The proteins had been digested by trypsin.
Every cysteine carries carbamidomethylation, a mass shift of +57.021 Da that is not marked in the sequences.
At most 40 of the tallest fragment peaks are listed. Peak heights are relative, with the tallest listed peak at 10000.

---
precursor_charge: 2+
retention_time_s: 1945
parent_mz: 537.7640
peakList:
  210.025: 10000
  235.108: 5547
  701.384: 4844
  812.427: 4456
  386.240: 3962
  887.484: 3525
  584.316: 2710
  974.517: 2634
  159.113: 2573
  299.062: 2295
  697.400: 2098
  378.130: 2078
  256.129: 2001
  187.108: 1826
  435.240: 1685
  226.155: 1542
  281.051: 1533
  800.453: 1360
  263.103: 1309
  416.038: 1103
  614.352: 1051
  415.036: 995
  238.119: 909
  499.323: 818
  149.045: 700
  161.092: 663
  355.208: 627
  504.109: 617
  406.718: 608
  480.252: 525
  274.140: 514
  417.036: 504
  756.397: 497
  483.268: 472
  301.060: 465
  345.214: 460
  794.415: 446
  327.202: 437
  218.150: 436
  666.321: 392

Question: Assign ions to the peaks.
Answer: 218.150 is y2; 355.208 is y3; 483.268 is y4; 584.316 is y5; 697.400 is y6; 812.427 is y7; 406.718 is y7++; 480.252 is y8++; 263.103 is b2; 378.130 is b3; 794.415 is y7-H2O; 235.108 is a2

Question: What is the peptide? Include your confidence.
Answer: DFDLTQHAK
Confidence: 99%
Runners-up: -

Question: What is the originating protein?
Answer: Glycine--tRNA ligase (glyS, A0A916P4S8), residues 264 to 272.

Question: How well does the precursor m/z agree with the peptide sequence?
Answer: Error -0.7 ppm vs. calculated m/z 537.7644.

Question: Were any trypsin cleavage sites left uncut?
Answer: None.